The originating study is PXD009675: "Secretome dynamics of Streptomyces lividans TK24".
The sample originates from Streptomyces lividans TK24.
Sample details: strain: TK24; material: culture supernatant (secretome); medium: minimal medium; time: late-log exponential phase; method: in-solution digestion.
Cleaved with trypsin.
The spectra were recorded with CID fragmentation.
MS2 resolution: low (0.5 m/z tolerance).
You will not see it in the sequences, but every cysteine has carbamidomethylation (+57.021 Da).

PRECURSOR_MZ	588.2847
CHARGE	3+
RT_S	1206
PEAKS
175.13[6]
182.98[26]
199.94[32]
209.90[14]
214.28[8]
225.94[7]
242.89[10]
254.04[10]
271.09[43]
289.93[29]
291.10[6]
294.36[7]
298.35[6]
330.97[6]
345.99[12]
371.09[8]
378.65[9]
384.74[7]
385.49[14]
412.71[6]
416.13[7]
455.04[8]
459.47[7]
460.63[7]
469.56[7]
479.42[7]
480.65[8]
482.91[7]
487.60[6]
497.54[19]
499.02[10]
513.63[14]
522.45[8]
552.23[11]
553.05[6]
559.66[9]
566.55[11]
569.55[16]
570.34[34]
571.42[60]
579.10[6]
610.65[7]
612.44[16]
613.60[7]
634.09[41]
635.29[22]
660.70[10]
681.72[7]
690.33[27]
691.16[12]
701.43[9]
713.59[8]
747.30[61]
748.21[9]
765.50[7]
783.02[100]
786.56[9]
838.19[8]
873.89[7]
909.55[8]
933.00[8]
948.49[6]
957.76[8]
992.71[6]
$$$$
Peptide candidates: {"AQALLDCGSAAAKTDDR": "99%"}
Monoisotopic mass: 1761.8316 Da; Explained intensity: 32%; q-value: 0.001; Precursor neutral mass: 1761.832 Da; Residues the ladder does not order: A1-Q2, L5-D6, C7-A12, K13-D15
Matched peaks: 175.13 [y1], 289.93 [y2], 634.09 [y5], 690.33 [y13 2+], 747.30 [y14 2+], 199.94 [b2], 271.09 [b3], 612.44 [b6], 182.98 [b2-NH3], 254.04 [b3-NH3 or y4 2+], 613.60 [b6 iso1]